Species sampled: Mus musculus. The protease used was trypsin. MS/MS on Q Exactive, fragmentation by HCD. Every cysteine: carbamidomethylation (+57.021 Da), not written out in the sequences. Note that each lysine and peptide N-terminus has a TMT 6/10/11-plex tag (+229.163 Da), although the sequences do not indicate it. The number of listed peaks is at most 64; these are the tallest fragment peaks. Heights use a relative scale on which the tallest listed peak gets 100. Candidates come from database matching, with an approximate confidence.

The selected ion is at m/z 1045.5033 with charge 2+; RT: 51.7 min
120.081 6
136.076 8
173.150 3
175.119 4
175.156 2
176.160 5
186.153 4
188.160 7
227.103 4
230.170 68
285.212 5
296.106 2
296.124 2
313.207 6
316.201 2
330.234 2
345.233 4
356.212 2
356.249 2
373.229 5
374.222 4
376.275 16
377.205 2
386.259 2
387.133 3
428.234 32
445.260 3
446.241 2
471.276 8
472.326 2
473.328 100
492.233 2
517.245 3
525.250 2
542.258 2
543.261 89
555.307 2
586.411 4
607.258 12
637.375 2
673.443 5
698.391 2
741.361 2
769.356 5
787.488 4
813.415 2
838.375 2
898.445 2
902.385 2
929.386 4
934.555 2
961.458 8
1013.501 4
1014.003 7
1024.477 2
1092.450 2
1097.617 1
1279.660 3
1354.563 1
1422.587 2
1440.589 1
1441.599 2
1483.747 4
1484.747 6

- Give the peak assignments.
  y2 at 473.328, b3-CH4SO at 543.261, intact tag at 230.170, b2-CH4SO at 428.234, y1 at 376.275, b3 at 607.258, Y immonium at 136.076, prec-CH4SO^2 13C at 1014.003, F immonium at 120.081, y10 13C at 1484.747, b5-CH4SO at 769.356, y4 at 673.443, y5 at 787.488, b6-CH4SO at 929.386, y3 at 586.411, prec-CH4SO^2 at 1013.501, y10 at 1483.747, int. PEC at 387.133, y6 at 934.555, b1 at 377.205, b7-CH4SO at 1092.450, b2 at 492.233, b10-CH4SO 13C at 1441.599, b10-CH4SO at 1440.589, y7 at 1097.617

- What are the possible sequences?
  1. M(ox)DDPECYFNSLPK, probability 0.99